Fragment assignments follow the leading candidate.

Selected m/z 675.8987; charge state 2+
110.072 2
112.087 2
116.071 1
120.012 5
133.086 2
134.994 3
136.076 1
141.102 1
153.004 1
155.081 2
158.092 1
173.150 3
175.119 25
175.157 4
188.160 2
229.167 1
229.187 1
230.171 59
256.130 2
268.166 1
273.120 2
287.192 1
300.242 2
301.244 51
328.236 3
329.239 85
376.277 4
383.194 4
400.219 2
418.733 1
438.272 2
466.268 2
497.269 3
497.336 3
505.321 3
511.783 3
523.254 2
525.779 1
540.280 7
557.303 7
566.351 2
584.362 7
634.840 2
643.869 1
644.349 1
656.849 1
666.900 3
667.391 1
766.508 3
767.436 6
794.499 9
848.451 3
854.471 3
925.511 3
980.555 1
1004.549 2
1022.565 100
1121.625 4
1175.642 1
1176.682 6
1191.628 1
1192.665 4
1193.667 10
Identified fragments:
175.119 → y1 +R
557.303 → y5
767.436 → y7 +PL
854.471 → y8 +S
925.511 → y9 +A
1022.565 → y10 +P
511.783 → y10(2+)
329.239 → b1 +[+229.1629]-V
584.362 → b4 +PAS
794.499 → b6 +PL
1176.682 → b10
158.092 → y1-NH3
273.120 → y2-NH3
540.280 → y5-NH3
418.733 → y8-H2O(2+)
1004.549 → y10-H2O
566.351 → b4-H2O
301.244 → a1
766.508 → a6
666.900 → prec-H2O(2+)
667.391 → prec-NH3(2+)
155.081 → internal-PG
256.130 → internal-PAS
268.166 → internal-LPG
383.194 → internal-PGLD
466.268 → internal-PASPL
112.087 → imm R-NH3
230.171 → tag ion
Best match: [+229.1629]-VPASPLPGLDR (0.99)
Modified residues: a TMT 6/10/11-plex tag on the N-terminus
Elemental formula: C58[13C]4H104N15[15N]O17
Calculated mass: 1349.7870 Da
Bond coverage: 6 of 10
Source protein: Serine/threonine-protein kinase MARK2 (Mark2, Q05512)
Protein's organism: Mus musculus
Measured neutral mass: 1349.783 Da
Order not fixed by the main ion series: P5-L6, P7-D10

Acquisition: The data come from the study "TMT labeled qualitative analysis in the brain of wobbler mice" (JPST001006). The sample was obtained from Mus musculus. The sample: material: brain; tmt mix: wobbler and wild type; fraction: 12. Cleavage enzyme: trypsin. The data come from Q Exactive.